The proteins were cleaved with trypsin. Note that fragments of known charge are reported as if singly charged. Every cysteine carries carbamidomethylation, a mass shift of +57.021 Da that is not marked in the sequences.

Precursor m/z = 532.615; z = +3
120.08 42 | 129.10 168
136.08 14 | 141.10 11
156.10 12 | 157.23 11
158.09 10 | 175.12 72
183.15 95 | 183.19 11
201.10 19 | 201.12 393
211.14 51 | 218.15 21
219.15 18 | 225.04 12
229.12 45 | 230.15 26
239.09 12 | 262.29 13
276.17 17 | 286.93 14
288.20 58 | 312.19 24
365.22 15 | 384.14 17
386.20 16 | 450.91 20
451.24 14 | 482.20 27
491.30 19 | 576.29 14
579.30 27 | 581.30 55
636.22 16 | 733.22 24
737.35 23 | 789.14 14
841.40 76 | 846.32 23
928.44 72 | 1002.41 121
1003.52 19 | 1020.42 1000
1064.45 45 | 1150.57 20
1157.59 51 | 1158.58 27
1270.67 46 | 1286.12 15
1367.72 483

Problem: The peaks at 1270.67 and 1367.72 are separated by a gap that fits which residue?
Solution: Measured gap 97.05 versus residue mass 97.05: a match to proline (P).

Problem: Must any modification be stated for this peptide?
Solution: Nope.

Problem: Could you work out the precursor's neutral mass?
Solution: Applying (m/z − 1.00728) × 3 yields 1594.823 Da.

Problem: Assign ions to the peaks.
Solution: y2 at 218.15 | y3 at 365.22 | y5 at 581.30 | y7 at 841.40 | y8 at 928.44 | y10 at 1157.59 | y10^2+ at 579.30 | y11 at 1270.67 | y12 at 1367.72 | b2 at 229.12 | a2 at 201.12 | internal PLT at 312.19 | imm(F) at 120.08 | imm(Y) at 136.08

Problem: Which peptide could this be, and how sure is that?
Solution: DIPLTKSPYSEFKA - 99%

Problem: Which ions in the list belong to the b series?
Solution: b2.

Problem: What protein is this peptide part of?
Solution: Small ribosomal subunit protein uS5 (LOC118263612, Q8I865, Spodoptera frugiperda), residues 248 to 261 (other genes whose proteins hold it: 1).

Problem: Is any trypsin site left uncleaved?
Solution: 2 altogether: after K6 and K13.

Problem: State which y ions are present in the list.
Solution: y2, y3, y5, y7, y8, y10, y11 and y12.